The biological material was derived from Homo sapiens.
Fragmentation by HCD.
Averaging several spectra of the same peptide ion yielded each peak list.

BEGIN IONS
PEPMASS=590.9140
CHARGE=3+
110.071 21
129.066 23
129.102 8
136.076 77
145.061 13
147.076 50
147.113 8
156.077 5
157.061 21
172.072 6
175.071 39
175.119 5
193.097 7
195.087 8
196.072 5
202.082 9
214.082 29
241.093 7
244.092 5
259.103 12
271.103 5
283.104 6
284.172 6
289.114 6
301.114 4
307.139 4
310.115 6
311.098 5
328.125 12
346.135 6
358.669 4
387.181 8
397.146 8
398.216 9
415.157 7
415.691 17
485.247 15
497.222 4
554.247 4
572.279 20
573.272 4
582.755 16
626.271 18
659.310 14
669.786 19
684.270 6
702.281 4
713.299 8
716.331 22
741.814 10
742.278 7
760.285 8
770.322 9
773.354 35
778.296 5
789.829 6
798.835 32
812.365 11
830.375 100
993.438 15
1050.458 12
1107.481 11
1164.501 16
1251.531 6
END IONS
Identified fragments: 147.113 (y1) | 284.172 (y2) | 398.216 (y4) | 485.247 (y5) | 572.279 (y6) | 659.310 (y7) | 716.331 (y8) | 358.669 (y8++) | 773.354 (y9) | 387.181 (y9++) | 830.375 (y10) | 415.691 (y10++) | 993.438 (y11) | 497.222 (y11++) | 1050.458 (y12) | 1107.481 (y13) | 554.247 (y13++) | 1164.501 (y14) | 582.755 (y14++) | 1251.531 (y15) | 626.271 (y15++) | 669.786 (y16++) | 713.299 (y17++) | 741.814 (y18++) | 770.322 (y19++) | 798.835 (y20++) | 175.071 (b2) | 289.114 (b4) | 346.135 (b5) | 778.296 (b11) | 129.102 (y1-H2O) | 812.365 (y10-H2O) | 789.829 (y20-H2O++) | 157.061 (b2-H2O) | 214.082 (b3-H2O) | 271.103 (b4-H2O) | 328.125 (b5-H2O) | 415.157 (b6-H2O) | 760.285 (b11-H2O) | 147.076 (a2) | 145.061 (internal SG) | 172.072 (internal GGG) | 195.087 (internal GH) | 202.082 (internal SGG) | 259.103 (internal SGGG) | 110.071 (imm(H)) | 136.076 (imm(Y)) | 573.272 (y6 isotope)
Match: SSGGGSSSGGGYGGGSSSGGHK
Probability: 99%
Mods: none
Monoisotopic mass: 1769.7201 Da
Explained intensity: 88%
Cleavages seen: 19 of 21
Protein match: Keratin, type I cytoskeletal 10 (KRT10, P13645)
Organism: Homo sapiens